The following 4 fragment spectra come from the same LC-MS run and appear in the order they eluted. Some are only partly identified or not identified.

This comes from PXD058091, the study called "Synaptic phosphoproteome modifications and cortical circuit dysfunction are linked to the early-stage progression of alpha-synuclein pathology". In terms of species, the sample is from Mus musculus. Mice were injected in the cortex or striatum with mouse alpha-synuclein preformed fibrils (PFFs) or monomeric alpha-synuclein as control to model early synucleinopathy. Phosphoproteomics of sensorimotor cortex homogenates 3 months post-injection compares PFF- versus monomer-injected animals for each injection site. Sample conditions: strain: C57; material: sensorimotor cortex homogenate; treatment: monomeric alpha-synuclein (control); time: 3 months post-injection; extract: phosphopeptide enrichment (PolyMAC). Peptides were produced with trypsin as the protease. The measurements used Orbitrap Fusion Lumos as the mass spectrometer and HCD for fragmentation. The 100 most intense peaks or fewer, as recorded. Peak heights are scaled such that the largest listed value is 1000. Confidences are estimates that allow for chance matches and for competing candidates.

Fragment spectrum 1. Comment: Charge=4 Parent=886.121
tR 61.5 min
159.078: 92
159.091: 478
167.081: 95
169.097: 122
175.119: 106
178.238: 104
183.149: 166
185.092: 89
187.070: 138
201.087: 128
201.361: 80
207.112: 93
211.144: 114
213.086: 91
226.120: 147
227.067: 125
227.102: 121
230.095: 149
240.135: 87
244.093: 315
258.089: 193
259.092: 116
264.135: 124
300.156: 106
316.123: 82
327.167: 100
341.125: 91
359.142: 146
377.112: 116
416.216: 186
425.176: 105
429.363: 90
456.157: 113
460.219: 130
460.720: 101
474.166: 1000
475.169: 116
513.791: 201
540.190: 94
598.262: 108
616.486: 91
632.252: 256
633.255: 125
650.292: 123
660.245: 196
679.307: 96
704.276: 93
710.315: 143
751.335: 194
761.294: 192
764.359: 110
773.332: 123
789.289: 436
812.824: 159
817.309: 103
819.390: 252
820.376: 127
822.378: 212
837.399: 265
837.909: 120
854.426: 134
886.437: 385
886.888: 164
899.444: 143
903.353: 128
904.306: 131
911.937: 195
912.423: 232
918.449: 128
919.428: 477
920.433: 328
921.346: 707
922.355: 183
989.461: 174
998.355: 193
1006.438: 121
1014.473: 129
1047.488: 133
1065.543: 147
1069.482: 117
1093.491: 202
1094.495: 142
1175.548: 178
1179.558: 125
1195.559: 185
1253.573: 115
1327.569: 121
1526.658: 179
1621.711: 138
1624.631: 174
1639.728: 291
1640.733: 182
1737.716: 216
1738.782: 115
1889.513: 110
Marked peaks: 159.078 (a2+), 187.070 (b2+), 300.156 (b3+), 460.219 (y9++), 460.720 (y9++ iso1), 650.292 (y6+), 751.335 (y7+), 822.378 (y8+), 919.428 (y9+), 920.433 (y9+ iso1), 1093.491 (y11+), 1094.495 (y11+ iso1), 1624.631 (b29-H2O++)
Ranking:
* EGILADC[Carbamidomethyl]EKETC[Carbamidomethyl]S[Phospho]PVSEGEEFSSPATNTC[Carbamidomethyl]GAK via the M+1 peak, probability 45%
* EGILADC[Carbamidomethyl]EKET[Phospho]C[Carbamidomethyl]SPVSEGEEFSSPATNTC[Carbamidomethyl]GAK via the M+1 peak, probability 5%
* EGILADC[Carbamidomethyl]EKETC[Carbamidomethyl]SPVS[Phospho]EGEEFSSPATNTC[Carbamidomethyl]GAK via the M+1 peak, probability 5%
* another sequence or form, probability 45%
Positional isomers that this scan does not fully resolve.

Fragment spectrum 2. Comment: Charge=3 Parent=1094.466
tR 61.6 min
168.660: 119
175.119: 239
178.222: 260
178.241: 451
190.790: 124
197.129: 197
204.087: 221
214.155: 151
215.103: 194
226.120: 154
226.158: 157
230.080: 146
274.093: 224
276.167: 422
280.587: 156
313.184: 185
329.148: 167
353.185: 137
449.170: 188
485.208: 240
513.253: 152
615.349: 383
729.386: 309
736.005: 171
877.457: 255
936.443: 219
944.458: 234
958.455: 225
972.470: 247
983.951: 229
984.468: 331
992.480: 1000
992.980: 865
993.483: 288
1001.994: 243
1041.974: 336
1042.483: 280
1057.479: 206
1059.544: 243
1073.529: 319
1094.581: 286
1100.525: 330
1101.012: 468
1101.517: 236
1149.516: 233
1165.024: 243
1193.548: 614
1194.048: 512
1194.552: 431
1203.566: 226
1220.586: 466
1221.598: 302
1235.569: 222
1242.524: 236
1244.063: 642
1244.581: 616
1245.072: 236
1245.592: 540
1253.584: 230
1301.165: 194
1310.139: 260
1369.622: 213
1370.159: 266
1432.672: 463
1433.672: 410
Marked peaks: 175.119 (y1+), 215.103 (b2+), 226.120 (int PQ), 276.167 (y2+), 329.148 (b3+), 485.208 (b5-H3PO4+), 615.349 (y5+), 729.386 (y6+), 972.470 (y8+), 983.951 (y16-H2O++), 992.480 (y17-H3PO4++), 992.980 (y17-H3PO4++ iso1), 993.483 (y17-H3PO4++ iso2), 1073.529 (y9+), 1100.525 (y19-H3PO4++), 1149.516 (y19++), 1165.024 (y20-H3PO4++), 1193.548 (y21-H3PO4++), 1194.048 (y21-H3PO4++ iso1), 1194.552 (y21-H3PO4++ iso2), 1203.566 (y10-NH3+), 1220.586 (y10+), 1221.598 (y10+ iso1), 1242.524 (y21++), 1244.063 (y22-H3PO4++), 1432.672 (y12+), 1433.672 (y12+ iso1)
Ranking:
* VDNS[Phospho]SLTGESEPQTRS[Phospho]PDFTNENPLETR via the M+1 peak, probability 45%
* VDNSS[Phospho]LTGESEPQTRS[Phospho]PDFTNENPLETR via the M+1 peak, probability 45%
Positional isomers that this scan does not fully resolve.

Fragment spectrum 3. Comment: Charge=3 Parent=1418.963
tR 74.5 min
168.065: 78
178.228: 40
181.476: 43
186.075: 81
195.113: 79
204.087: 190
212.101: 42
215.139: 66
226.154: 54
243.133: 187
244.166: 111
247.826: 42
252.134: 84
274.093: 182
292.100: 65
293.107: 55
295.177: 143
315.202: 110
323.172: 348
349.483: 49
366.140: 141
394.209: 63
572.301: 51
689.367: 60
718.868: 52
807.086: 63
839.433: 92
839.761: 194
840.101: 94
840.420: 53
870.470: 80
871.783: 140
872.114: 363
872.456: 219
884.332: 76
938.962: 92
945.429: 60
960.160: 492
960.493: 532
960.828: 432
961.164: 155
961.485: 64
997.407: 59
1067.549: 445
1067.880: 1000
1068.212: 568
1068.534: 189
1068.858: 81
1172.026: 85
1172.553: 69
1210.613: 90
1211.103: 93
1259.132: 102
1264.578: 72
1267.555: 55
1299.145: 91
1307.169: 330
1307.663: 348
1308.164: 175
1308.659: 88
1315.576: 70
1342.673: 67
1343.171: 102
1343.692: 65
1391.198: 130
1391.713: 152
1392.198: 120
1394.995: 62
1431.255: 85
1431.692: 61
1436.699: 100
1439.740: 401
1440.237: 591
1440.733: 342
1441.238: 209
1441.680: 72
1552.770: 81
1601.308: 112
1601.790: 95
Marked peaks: no ion series assigned
Ranking: no confident match

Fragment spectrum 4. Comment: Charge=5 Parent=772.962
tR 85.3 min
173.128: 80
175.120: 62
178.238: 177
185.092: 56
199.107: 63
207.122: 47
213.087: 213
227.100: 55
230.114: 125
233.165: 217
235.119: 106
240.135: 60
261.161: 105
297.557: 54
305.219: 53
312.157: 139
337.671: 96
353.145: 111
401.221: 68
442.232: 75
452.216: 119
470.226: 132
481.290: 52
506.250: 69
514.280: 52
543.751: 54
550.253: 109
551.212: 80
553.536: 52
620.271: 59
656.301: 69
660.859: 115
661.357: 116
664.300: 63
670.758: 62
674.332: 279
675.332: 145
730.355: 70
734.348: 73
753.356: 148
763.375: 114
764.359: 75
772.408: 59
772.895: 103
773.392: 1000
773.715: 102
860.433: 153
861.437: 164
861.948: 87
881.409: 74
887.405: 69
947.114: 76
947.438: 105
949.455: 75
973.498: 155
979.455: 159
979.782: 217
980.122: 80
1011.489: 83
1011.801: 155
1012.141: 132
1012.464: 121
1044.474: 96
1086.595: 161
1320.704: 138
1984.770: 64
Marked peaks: 175.120 (y1+), 233.165 (a2+), 261.161 (b2+), 312.157 (int PDV), 337.671 (y5++), 550.253 (int PPPEE), 660.859 (y11++), 661.357 (y11++ iso1), 674.332 (y5+), 675.332 (y5+ iso1), 860.433 (y7+), 861.437 (y7+ iso1), 973.498 (y8+), 1086.595 (y9+), 1320.704 (y11+)
Ranking:
* FLPDVS[Phospho]APPPEEPHSDSEGAGSGAQPHLLSVPELC[Carbamidomethyl]R via the M+1 peak, probability 20%
* FLPDVSAPPPEEPHSDS[Phospho]EGAGSGAQPHLLSVPELC[Carbamidomethyl]R via the M+1 peak, probability 10%
* FLPDVSAPPPEEPHS[Phospho]DSEGAGSGAQPHLLSVPELC[Carbamidomethyl]R via the M+1 peak, probability 10%
* FLPDVSAPPPEEPHSDSEGAGS[Phospho]GAQPHLLSVPELC[Carbamidomethyl]R via the M+1 peak, probability 5%
* another sequence or form, probability 55%
Positional isomers that this scan does not fully resolve.